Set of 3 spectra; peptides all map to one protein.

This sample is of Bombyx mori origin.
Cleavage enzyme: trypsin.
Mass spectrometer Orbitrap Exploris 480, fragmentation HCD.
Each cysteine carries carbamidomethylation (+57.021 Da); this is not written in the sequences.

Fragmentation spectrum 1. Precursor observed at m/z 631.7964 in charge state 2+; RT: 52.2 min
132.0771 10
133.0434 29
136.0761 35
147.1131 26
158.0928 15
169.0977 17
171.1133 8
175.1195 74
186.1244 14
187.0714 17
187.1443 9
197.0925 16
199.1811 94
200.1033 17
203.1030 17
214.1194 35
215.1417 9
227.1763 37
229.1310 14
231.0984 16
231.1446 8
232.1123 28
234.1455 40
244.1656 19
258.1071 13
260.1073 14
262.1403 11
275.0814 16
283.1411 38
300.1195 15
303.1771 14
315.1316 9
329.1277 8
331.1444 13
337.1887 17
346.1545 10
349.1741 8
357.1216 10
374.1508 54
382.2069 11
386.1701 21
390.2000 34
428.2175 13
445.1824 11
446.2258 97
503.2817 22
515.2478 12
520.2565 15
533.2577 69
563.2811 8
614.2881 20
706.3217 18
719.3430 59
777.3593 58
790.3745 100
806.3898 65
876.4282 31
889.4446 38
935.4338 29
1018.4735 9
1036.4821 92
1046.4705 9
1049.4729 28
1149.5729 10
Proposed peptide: VNCVAWSPDSK
Assignment confidence: almost certain, 99%
Competing matches: none close
Labelled peaks: 133.04 imm(C(cam)), 147.11 y1, 186.12 a2, 197.09 b2-NH3, 214.12 b2, 234.15 y2, 300.12 int. SPD, 331.14 int. CVA, 346.15 a3, 349.17 y3, 357.12 b3-NH3, 374.15 b3, 428.22 y4-H2O, 446.23 y4, 515.25 y5-H2O, 533.26 y5, 719.34 y6, 790.37 y7, 889.44 y8, 1049.47 y9
Apparently also in the isolation window: LLTESSELGADK (2+), giving 227.18 b2, 262.14 y2, 390.20 y4, 503.28 y5, 806.39 y8, 935.43 y9, 1036.48 y10, 1149.57 y11

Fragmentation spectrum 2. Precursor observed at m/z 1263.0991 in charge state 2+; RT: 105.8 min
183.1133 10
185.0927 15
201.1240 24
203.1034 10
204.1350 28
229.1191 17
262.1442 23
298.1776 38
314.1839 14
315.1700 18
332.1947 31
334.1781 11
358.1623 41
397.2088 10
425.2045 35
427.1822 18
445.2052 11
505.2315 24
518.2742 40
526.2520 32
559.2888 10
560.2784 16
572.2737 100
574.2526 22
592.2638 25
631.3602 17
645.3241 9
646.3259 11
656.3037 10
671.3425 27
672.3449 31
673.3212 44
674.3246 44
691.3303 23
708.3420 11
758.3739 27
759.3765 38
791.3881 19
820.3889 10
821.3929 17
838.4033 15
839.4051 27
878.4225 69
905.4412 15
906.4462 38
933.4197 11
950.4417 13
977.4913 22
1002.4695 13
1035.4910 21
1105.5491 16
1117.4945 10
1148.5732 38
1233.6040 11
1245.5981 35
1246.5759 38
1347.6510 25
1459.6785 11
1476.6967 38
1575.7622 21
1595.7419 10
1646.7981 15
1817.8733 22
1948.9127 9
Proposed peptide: TTLFNMGNAVENQQVSCLWQGK
Assignment confidence: almost certain, 99%
Competing matches: none close
Labelled peaks: 185.09 b2-H2O, 203.10 b2, 204.14 y2, 298.18 b3-H2O, 314.18 y3-H2O, 315.17 y3-NH3, 332.19 y3, 518.27 y4, 559.29 b5-H2O, 560.28 b5-NH3, 631.36 y5, 674.32 y11^2, 708.34 b6, 791.39 y6, 878.42 y7, 933.42 b9-NH3, 950.44 b9, 977.49 y8, 1105.55 y9, 1233.60 y10, 1347.65 y11, 1459.68 y12-NH3, 1476.70 y12, 1575.76 y13, 1646.80 y14, 1817.87 y16, 1948.91 y17

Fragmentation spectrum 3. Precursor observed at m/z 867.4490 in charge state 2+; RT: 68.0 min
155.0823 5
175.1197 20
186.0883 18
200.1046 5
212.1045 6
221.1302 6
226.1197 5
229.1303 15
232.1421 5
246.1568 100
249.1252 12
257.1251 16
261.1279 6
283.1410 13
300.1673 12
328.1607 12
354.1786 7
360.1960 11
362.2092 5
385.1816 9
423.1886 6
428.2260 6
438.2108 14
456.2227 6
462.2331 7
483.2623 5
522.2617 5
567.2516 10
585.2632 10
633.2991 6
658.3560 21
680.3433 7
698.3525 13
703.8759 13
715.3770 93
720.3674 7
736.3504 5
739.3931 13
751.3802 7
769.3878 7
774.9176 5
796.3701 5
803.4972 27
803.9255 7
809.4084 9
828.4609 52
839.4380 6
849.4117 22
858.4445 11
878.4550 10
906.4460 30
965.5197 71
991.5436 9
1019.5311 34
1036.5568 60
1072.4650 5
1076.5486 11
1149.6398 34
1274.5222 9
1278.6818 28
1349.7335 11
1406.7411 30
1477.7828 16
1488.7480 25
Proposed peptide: GAGAAGAELAHLGPVTDAR
Assignment confidence: almost certain, 99%
Competing matches: none close
Labelled peaks: 155.08 int. GP, 175.12 y1, 186.09 b3, 200.10 int. AGA, 229.13 y2-NH3, 246.16 y2, 257.13 b4, 300.17 a5, 328.16 b5, 385.18 b6, 428.23 a7, 438.21 b7-H2O, 456.22 b7, 462.23 y4, 483.26 y9^2, 567.25 b8-H2O, 585.26 b8, 658.36 y6, 680.34 b9-H2O, 698.35 b9, 703.88 y14^2, 715.38 y7, 739.39 y15^2, 751.38 b10-H2O, 769.39 b10, 774.92 y16^2, 828.46 y8, 858.44 precursor-H2O^2, 878.46 a11, 906.45 b11, 965.52 y9, 1019.53 b12, 1036.56 y10, 1076.55 b13, 1149.64 y11, 1278.68 y12, 1349.73 y13, 1406.74 y14, 1477.78 y15, 1488.75 b17

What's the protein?
Actin-interacting protein 1 (A0A8R2AI39).

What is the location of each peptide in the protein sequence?
TTLFNMGNAVENQQVSCLWQGK (268-289), GAGAAGAELAHLGPVTDAR (475-493), VNCVAWSPDSK (533-543).

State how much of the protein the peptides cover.
They cover 9% of the protein, 52 of its 605 residues.